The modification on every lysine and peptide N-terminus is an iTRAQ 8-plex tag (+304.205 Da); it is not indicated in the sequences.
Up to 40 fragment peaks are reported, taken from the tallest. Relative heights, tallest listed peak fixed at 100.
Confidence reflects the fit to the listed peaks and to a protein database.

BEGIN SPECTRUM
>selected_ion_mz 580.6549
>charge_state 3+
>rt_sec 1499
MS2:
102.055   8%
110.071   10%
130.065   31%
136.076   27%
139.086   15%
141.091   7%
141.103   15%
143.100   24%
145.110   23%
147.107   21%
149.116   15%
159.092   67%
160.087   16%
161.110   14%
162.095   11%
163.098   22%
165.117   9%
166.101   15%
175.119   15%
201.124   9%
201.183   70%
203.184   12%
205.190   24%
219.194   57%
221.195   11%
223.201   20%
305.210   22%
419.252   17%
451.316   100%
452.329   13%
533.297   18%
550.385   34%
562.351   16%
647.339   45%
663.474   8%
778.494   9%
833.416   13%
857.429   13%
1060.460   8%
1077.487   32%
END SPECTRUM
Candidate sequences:
* NNNWEDLVK (99%)
Modified residues: only the fixed ones
Mass error: -2.0 ppm
Intensity explained: 42%
Bond coverage: 8 of 8
Residues whose order the peaks leave open: none
Matched peaks: 102.055 = E immonium; 159.092 = W immonium; 305.210 = intact tag; 419.252 = b1; 451.316 = y1; 533.297 = b2; 550.385 = y2; 647.339 = b3; 663.474 = y3; 778.494 = y4; 833.416 = b4; 1060.460 = b6-NH3; 1077.487 = b6

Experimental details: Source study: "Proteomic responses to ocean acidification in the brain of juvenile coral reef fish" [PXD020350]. The biological source of the sample is Acanthochromis polyacanthus. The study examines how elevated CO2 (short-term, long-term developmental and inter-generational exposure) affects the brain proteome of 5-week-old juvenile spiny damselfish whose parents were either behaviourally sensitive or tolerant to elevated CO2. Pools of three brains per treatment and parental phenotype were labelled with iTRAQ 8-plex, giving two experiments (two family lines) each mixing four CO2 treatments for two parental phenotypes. Conditions of this sample: material: whole brain; time: juvenile, 5 weeks old; extract: protein, tryptic peptides, SCX fractionated; mixed channels: control and elevated CO2 (short-term, long-term, inter-generational) for sensitive and tolerant parental phenotypes. Protease: trypsin. Acquisition was done on Q Exactive HF.